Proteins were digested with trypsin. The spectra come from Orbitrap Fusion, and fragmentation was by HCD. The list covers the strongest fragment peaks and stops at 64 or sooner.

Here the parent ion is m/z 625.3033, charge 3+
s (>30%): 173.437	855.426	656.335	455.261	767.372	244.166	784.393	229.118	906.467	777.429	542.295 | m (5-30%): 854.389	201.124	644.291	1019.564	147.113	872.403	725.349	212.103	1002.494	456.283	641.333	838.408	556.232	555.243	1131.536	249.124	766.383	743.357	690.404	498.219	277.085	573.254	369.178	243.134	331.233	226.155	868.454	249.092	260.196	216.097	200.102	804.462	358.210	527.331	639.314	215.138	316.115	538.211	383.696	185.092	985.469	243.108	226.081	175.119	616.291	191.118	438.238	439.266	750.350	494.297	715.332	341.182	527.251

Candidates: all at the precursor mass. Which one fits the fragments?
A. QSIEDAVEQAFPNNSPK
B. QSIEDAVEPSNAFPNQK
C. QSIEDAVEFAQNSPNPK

The answer is QSIEDAVEFAQNSPNPK, option C. Matched ions (b and y): 10 for A, 8 for B and 15 for C.

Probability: 99%
Fragment assignments: 147.113 y1, 244.166 y2, 358.210 y3, 455.261 y4, 542.295 y5, 656.335 y6, 784.393 y7, 855.426 y8, 1002.494 y9, 1131.536 y10, 216.097 b2, 573.254 b5, 644.291 b6, 743.357 b7, 872.403 b8, 226.155 y2-18, 341.182 y3-17, 438.238 y4-17, 639.314 y6-17, 766.383 y7-18, 767.372 y7-17, 383.696 y7-18^2, 838.408 y8-17, 985.469 y9-17, 555.243 b5-18, 556.232 b5-17, 725.349 b7-18, 854.389 b8-18, 616.291 a6, 185.092 int SP, 200.102 int AQ, 201.124 int SI, 212.103 int PN, 215.138 int IE-28, 229.118 int VE, 243.108 int QN, 243.134 int IE, 316.115 int EDA